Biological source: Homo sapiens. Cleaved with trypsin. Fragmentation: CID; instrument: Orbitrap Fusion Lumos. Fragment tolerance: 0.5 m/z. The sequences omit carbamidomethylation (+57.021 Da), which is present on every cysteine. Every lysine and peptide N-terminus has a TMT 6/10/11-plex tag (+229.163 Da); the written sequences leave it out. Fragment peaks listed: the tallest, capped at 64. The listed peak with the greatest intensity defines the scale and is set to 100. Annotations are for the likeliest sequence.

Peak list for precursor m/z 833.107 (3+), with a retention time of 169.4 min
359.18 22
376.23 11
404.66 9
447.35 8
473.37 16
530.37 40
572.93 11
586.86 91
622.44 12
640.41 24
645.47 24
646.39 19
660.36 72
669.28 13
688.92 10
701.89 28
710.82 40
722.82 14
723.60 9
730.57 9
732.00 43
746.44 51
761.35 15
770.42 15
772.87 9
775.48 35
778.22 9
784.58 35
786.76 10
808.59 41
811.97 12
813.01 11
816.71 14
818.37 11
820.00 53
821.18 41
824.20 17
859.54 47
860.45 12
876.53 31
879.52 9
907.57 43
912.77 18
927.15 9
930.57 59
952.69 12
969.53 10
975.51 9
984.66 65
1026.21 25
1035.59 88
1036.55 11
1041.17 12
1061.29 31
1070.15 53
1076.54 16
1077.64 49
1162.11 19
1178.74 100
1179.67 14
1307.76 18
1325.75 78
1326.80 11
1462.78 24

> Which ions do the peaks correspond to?
y5 530.37, y6 645.47, y7 746.44, y8 859.54, y9 930.57, y10 1077.64, y11 1178.74, y12 1325.75, y13 1462.78, y13++ 732.00, y20++ 1070.15, b1 359.18, b4 640.41, b6 808.59, b7 907.57, b8 1035.59, b9++ 586.86, b10++ 660.36, b11++ 710.82, b12++ 784.58, b13++ 820.00, b14++ 876.53, b15++ 927.15, b16++ 984.66, b17++ 1041.17, b18++ 1076.54, b20++ 1162.11, y12-H2O 1307.76, b4-H2O 622.44, b11-H2O++ 701.89, y8 M+1 860.45, b8 M+1 1036.55, y11 M+1 1179.67, y12 M+1 1326.80

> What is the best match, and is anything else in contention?
1. EPPSPAVQHFTFALTDLAGNR (99%)

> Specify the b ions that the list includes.
b1, b4, b6, b7, b8, b9, b10, b11, b12, b13, b14, b15, b16, b17, b18 and b20.

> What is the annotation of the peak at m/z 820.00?
m/z 820.00 represents b13++, namely the first 13 residues (EPPSPAVQHFTFA), charge 2+.